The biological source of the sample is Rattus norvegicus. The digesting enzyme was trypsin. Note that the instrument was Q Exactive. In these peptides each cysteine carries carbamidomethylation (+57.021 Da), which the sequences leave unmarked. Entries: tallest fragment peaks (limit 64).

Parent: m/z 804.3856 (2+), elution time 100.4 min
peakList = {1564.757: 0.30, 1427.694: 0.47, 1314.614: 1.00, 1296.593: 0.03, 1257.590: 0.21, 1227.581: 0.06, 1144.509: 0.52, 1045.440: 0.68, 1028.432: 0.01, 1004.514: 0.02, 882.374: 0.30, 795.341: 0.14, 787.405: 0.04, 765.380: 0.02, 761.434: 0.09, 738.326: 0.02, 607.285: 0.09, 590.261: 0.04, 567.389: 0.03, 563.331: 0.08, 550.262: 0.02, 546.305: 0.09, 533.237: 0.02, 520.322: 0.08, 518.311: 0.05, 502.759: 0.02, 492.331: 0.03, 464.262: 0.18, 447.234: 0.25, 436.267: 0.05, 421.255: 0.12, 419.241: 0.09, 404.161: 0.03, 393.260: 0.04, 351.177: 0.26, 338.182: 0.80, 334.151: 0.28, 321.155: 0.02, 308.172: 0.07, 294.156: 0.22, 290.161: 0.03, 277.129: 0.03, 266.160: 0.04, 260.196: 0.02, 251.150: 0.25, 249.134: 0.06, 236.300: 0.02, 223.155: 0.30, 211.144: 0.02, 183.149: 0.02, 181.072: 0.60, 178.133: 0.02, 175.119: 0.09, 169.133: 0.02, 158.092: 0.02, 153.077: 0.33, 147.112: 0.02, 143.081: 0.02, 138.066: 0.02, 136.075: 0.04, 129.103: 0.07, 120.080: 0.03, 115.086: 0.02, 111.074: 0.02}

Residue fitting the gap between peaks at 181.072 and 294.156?
Subtraction gives 113.084, which matches the residue mass of leucine or isoleucine (L/I) (113.084).

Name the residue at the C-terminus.
The residue is arginine (R).

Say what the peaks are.
imm. Y 136.075 | a1 153.077 | y1-17 158.092 | y1 175.119 | b1 181.072 | a2 266.160 | b2 294.156 | y2-17 321.155 | y2 338.182 | b3 351.177 | a4 436.267 | b4 464.262 | y4-17 533.237 | y4 550.262 | b5 563.331 | y5-17 590.261 | y5 607.285 | y6 738.326 | y7 795.341 | y8 882.374 | y9 1045.440 | y10 1144.509 | y11 1257.590 | y12-18 1296.593 | y12 1314.614 | y13 1427.694

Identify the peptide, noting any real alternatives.
(+43.01)-HIGLVYSGMGPDYR
Match confidence: 90%
Other candidates: none in contention

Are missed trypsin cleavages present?
Zero.